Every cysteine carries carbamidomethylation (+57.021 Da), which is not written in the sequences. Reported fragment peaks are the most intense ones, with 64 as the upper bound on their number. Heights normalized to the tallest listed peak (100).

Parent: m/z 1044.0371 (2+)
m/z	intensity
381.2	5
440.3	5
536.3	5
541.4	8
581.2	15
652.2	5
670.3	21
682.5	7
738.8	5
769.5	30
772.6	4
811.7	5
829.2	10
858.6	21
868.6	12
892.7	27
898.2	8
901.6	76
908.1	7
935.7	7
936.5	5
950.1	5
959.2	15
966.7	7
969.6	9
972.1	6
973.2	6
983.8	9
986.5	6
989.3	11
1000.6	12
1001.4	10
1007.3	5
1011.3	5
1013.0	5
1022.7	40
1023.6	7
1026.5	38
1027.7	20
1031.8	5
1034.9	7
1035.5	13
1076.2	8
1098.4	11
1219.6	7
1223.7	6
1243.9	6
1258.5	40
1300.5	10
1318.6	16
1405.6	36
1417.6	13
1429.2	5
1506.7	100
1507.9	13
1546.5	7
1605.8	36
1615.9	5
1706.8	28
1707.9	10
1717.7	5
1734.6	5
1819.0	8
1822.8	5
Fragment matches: {"y4": 440.3, "y5 +T": 541.4, "y6 +E": 670.3, "y7 +V": 769.5, "y8 +V": 868.6, "y9 +T": 969.6, "y10 +E": 1098.4, "y11 +C": 1258.5, "y12 +F": 1405.6, "y13 +T": 1506.7, "y14 +V": 1605.8, "y16++ +PV": 901.6, "y17++ +D": 959.2, "b6": 581.2, "b7 +T": 682.5, "b8 +F": 829.2, "b9 +C": 989.3, "b11 +ET": 1219.6, "b12 +V": 1318.6, "b13 +V": 1417.6, "b14 +E": 1546.5, "b16 +TS": 1734.6, "y6-H2O": 652.2, "b12-H2O": 1300.5, "a16": 1706.8, "precursor-H2O++": 1034.9, "y13 iso1": 1507.9}
Top hit: VADPVVTFCETVVETSSLK(+6)
Reliability: very high
Competing matches: none in contention
PTMs: a heavy SILAC label on K19
Error: -0.1 ppm
Intensity explained: 61%
Bond coverage: 14 of 18
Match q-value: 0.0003
Protein match: 116 kDa U5 small nuclear ribonucleoprotein component (Eftud2, O08810)
Protein positions: 654-672
Taxon: Mus musculus
Observed mass: 2086.060 Da

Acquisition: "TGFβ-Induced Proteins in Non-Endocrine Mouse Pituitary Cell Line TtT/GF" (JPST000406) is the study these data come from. Species sampled: Mus musculus. The sample: strain: TtT/GF; material: cultured cells; silac mix: vehicle (light) and SB431542 TGFβ receptor I inhibitor (heavy); fraction: fraction 2. Proteolytic enzyme: trypsin. The data come from LTQ Orbitrap. Fragment m/z values are accurate only to about 0.5.